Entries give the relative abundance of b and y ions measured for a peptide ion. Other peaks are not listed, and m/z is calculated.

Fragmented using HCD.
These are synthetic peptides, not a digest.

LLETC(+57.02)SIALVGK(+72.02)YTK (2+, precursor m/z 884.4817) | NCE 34
{"mz": 147.113, "int": 20} [y1]
{"mz": 227.175, "int": 68} [b2]
{"mz": 248.160, "int": 17} [y2]
{"mz": 356.218, "int": 23} [b3]
{"mz": 411.224, "int": 35} [y3]
{"mz": 457.266, "int": 4} [b4]
{"mz": 611.340, "int": 18} [y4]
{"mz": 668.361, "int": 87} [y5]
{"mz": 767.430, "int": 56} [y6]
{"mz": 880.514, "int": 48} [y7]
{"mz": 951.551, "int": 100} [y8]
{"mz": 1064.635, "int": 23} [y9]
{"mz": 1151.667, "int": 49} [y10]

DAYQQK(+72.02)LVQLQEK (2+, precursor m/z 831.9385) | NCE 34
{"mz": 147.113, "int": 71} [y1]
{"mz": 187.071, "int": 35} [b2]
{"mz": 276.155, "int": 39} [y2]
{"mz": 350.135, "int": 43} [b3]
{"mz": 404.214, "int": 40} [y3]
{"mz": 517.298, "int": 76} [y4]
{"mz": 645.357, "int": 86} [y5]
{"mz": 744.425, "int": 100} [y6]
{"mz": 857.509, "int": 74} [y7]
{"mz": 1057.625, "int": 67} [y8]
{"mz": 1185.684, "int": 25} [y9]

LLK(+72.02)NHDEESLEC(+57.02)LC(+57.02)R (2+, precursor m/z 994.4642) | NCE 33
{"mz": 175.119, "int": 64} [y1]
{"mz": 227.175, "int": 18} [b2]
{"mz": 427.292, "int": 67} [b3]
{"mz": 541.334, "int": 12} [b4]
{"mz": 569.772, "int": 4} [b9^2+]
{"mz": 678.393, "int": 27} [b5]
{"mz": 781.322, "int": 60} [y12^2+]
{"mz": 793.420, "int": 34} [b6]
{"mz": 907.408, "int": 29} [b14^2+]
{"mz": 922.463, "int": 17} [b7]
{"mz": 1051.505, "int": 22} [b8]
{"mz": 1138.537, "int": 10} [b9]
{"mz": 1310.535, "int": 68} [y10]
{"mz": 1380.664, "int": 20} [b11]
{"mz": 1561.637, "int": 100} [y12]

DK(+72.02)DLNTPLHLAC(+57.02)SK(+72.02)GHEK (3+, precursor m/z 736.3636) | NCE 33
{"mz": 147.113, "int": 17} [y1]
{"mz": 276.155, "int": 7} [y2]
{"mz": 316.150, "int": 65} [b2]
{"mz": 413.214, "int": 13} [y3]
{"mz": 431.177, "int": 100} [b3]
{"mz": 470.236, "int": 21} [y4]
{"mz": 544.261, "int": 7} [b4]
{"mz": 670.352, "int": 6} [y5]
{"mz": 757.384, "int": 17} [y6]
{"mz": 759.352, "int": 11} [b6]
{"mz": 966.468, "int": 47} [b16^2+]

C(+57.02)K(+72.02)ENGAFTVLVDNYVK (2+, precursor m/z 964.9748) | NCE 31
{"mz": 147.113, "int": 17} [y1]
{"mz": 246.181, "int": 52} [y2]
{"mz": 409.245, "int": 30} [y3]
{"mz": 490.711, "int": 7} [b8^2+]
{"mz": 523.287, "int": 34} [y4]
{"mz": 596.787, "int": 5} [b10^2+]
{"mz": 638.314, "int": 100} [y5]
{"mz": 661.261, "int": 21} [b5]
{"mz": 737.383, "int": 95} [y6]
{"mz": 784.901, "int": 9} [y14^2+]
{"mz": 850.467, "int": 83} [y7]
{"mz": 879.367, "int": 8} [b7]
{"mz": 949.535, "int": 25} [y8]
{"mz": 1050.583, "int": 90} [y9]
{"mz": 1197.651, "int": 36} [y10]
{"mz": 1268.688, "int": 12} [y11]
{"mz": 1325.710, "int": 52} [y12]
{"mz": 1439.753, "int": 65} [y13]
{"mz": 1568.796, "int": 51} [y14]

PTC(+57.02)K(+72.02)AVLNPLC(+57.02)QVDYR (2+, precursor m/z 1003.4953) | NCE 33
{"mz": 175.119, "int": 17} [y1]
{"mz": 199.108, "int": 12} [b2]
{"mz": 338.182, "int": 100} [y2]
{"mz": 453.209, "int": 13} [y3]
{"mz": 478.747, "int": 3} [b8^2+]
{"mz": 552.278, "int": 4} [y4]
{"mz": 680.336, "int": 10} [y5]